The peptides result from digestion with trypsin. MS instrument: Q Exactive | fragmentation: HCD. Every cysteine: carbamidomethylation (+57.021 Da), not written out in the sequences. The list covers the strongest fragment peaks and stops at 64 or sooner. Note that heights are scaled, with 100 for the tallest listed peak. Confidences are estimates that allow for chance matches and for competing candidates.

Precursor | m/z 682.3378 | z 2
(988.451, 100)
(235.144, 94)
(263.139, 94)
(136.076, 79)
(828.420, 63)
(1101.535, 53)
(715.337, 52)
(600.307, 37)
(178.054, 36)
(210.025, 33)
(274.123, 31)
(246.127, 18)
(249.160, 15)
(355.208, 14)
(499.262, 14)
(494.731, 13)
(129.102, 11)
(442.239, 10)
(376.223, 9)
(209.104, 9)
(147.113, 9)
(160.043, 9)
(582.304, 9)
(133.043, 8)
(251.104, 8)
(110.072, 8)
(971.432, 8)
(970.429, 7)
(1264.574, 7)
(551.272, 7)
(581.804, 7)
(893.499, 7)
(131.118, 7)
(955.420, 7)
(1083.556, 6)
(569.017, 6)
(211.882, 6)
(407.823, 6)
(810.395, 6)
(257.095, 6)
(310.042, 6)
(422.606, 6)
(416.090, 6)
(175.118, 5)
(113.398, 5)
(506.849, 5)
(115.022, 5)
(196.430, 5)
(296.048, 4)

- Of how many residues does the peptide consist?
  Peptide length = 12 residues.

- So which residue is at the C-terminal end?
  Lysine [K].

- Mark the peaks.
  [(110.072, "imm H"), (129.102, "y1-18"), (133.043, "imm C(cam)"), (136.076, "imm Y"), (147.113, "y1"), (209.104, "internal HA"), (235.144, "a2"), (246.127, "internal IC-28"), (263.139, "b2"), (274.123, "internal IC"), (355.208, "y3"), (376.223, "b3"), (442.239, "y4"), (494.731, "y9^2"), (499.262, "y5"), (551.272, "y10^2"), (582.304, "y6-18"), (600.307, "y6"), (715.337, "y7"), (828.420, "y8"), (971.432, "y9-17"), (988.451, "y9"), (1101.535, "y10")]

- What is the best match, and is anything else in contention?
  VYICIDTGSHAK, confident

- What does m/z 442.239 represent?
  m/z 442.239: y4, the last 4 residues (SHAK), charge 1+.

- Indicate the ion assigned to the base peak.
  The ion observed at m/z 988.451 is y9. It represents the last 9 residues (CIDTGSHAK), charge 1+.